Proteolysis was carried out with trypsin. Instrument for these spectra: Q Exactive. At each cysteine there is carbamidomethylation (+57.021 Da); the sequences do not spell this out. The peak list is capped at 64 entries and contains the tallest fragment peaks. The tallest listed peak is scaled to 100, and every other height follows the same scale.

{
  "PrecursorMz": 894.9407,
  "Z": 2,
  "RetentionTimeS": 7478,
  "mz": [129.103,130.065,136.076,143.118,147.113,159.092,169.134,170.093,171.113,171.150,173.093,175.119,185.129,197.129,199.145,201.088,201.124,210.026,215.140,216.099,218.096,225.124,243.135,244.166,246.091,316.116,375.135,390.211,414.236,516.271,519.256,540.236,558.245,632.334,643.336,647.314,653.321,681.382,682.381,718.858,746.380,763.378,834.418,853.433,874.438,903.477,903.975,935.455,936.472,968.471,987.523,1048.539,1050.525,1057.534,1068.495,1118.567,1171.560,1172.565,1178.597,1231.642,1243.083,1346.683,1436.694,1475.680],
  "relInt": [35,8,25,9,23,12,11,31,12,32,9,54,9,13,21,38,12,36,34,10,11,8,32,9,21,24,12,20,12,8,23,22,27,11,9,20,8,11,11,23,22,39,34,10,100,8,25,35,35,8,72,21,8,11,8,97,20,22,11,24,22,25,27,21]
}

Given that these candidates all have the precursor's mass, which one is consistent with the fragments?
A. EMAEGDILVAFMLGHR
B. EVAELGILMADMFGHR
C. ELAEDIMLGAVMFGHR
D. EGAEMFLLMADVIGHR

Option C: ELAEDIMLGAVMFGHR.

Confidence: high
Explained peaks: y(8) at 874.438, y(10) at 1118.567, y(9) at 987.523, y(1) at 175.119, a(2) at 215.140, b(2) at 243.135, b(5) at 558.245, y(12) at 1346.683, int(AED) at 316.116, y(11) at 1231.642, b(5)-H2O at 540.236, y(6) at 746.380, y(5) at 647.314, y(4) at 516.271, b(2)-H2O at 225.124, b(6)-H2O at 653.321